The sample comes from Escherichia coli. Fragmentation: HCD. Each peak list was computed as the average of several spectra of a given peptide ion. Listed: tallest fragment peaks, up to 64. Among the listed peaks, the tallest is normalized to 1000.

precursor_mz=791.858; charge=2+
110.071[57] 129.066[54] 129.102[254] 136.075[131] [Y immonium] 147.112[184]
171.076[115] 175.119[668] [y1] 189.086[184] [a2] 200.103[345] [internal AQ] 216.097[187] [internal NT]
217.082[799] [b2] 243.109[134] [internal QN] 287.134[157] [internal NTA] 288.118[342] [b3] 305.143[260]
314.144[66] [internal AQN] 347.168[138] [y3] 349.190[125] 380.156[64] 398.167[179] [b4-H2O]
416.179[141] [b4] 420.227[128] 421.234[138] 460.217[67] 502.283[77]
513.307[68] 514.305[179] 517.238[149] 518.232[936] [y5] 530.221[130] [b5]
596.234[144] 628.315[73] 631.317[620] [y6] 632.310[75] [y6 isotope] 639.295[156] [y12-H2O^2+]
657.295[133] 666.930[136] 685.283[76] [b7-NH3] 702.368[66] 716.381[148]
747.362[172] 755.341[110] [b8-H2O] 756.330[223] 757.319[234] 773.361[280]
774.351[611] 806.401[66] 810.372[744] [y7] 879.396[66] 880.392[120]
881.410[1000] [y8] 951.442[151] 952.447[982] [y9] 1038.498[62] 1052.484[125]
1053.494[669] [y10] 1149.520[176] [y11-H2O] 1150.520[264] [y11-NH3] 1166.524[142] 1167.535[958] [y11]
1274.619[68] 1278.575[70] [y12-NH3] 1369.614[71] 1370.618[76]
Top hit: TDAQNTAAY(+15.99)IGNGDR
Confidence: very high
PTMs: oxidation on Y9
Molecular formula: C63H99N21O27
Calculated mass: 1581.7019 Da
Taxon: Escherichia coli